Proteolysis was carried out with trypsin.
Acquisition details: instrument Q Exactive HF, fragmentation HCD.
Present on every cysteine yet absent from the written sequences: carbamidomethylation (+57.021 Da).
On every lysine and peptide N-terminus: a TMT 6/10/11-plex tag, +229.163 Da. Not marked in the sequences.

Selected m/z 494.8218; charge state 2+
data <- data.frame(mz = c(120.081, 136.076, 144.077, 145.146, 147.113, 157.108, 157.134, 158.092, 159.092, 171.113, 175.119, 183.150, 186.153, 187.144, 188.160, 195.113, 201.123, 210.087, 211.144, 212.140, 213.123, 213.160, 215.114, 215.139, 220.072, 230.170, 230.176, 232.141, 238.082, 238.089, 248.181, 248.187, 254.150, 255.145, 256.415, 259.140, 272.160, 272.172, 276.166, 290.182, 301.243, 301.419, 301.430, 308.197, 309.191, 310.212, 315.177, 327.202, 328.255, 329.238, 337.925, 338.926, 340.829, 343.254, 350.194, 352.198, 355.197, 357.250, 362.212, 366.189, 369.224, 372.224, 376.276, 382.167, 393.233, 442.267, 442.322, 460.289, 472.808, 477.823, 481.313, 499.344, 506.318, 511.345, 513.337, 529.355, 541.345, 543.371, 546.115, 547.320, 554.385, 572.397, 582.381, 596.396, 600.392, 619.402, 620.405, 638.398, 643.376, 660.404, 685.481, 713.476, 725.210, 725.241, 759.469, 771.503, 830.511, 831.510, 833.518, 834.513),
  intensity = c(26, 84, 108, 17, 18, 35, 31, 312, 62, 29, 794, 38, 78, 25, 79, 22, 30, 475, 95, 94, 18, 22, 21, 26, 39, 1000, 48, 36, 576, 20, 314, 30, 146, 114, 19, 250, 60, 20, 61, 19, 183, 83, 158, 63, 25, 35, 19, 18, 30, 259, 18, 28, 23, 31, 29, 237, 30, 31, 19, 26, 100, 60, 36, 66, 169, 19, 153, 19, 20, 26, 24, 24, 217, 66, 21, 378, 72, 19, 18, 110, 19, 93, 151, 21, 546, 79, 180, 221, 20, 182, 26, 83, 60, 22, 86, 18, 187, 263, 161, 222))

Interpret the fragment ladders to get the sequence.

In neutral form, the 2+ precursor at m/z 494.8218 has a mass of 987.629 Da.

y ladder (C-terminus first), start = water + proton (19.018):
y1 175.119: +156.101 = R
y2 276.166: +101.047 = T
y4 460.289: +184.123 = tentatively A + L/I, order unknown
y5 547.320: +87.031 = S
y6 660.404: +113.084 = L/I
MH+ exceeds the last y ion by 328.23, corresponding to V with the terminal +229.16

Starting from a proton (1.007), the b series reads from the N-terminus:
b1 329.238: +328.231 = V with the terminal +229.16
b2 442.322: +113.084 = L/I
b3 529.355: +87.033 = S
b4 600.392: +71.037 = A
b5 713.476: +113.084 = L/I
From the last b ion to the whole peptide (MH+, less water): 257.15 = tentatively R + T, order unknown

Matched peptide: VLSAITR. Calculated mass: 987.628 Da. These steps cannot tell L from I.

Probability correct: 0.98
Interpreted peaks: {"157.108": "y1-H2O", "158.092": "y1-NH3", "175.119": "y1", "230.170": "cleaved tag", "254.150": "int LSA-H2O", "259.140": "y2-NH3", "272.160": "int LSA", "276.166": "y2", "301.243": "a1", "329.238": "b1", "372.224": "y3-NH3", "442.322": "b2", "460.289": "y4", "511.345": "b3-H2O", "529.355": "b3", "547.320": "y5", "572.397": "a4", "582.381": "b4-H2O", "600.392": "b4", "643.376": "y6-NH3", "660.404": "y6", "685.481": "a5", "713.476": "b5"}